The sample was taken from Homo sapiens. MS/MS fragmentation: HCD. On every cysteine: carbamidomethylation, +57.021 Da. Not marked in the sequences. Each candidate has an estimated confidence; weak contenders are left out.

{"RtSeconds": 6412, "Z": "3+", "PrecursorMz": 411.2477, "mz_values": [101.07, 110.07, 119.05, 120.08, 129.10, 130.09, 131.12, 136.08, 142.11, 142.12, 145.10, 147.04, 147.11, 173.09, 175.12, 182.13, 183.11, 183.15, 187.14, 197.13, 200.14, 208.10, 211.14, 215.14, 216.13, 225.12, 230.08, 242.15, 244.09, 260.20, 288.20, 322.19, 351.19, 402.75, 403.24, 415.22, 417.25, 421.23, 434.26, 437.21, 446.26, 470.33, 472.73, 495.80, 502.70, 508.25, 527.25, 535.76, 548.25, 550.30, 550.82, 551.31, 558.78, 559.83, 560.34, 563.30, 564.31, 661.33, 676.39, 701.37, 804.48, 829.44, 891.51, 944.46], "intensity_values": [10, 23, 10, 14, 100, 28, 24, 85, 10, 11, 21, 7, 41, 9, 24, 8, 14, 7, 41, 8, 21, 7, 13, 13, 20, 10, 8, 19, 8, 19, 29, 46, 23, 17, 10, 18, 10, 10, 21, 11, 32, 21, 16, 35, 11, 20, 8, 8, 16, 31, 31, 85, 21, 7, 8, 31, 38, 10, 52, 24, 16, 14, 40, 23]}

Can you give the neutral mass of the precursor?
Applying (m/z − 1.00728) × 3 yields 1230.721 Da.

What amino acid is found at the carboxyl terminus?
Lysine, i.e. K.

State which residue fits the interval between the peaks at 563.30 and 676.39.
For a gap of 113.09, the match is leucine or isoleucine (L/I), with residue mass 113.08.

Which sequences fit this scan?
IQVSKLESSLK
Conf.: 99%
Other candidates: none

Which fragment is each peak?
m/z 147.11: y1+
m/z 260.20: y2+
m/z 434.26: y4+
m/z 563.30: y5+
m/z 676.39: y6+
m/z 804.48: y7+
m/z 402.75: y7++
m/z 891.51: y8+
m/z 446.26: y8++
m/z 495.80: y9++
m/z 559.83: y10++
m/z 242.15: b2+
m/z 129.10: y1-H2O+
m/z 130.09: y1-NH3+
m/z 550.82: y10-H2O++
m/z 551.31: y10-NH3++
m/z 225.12: b2-NH3+
m/z 101.07: imm. Q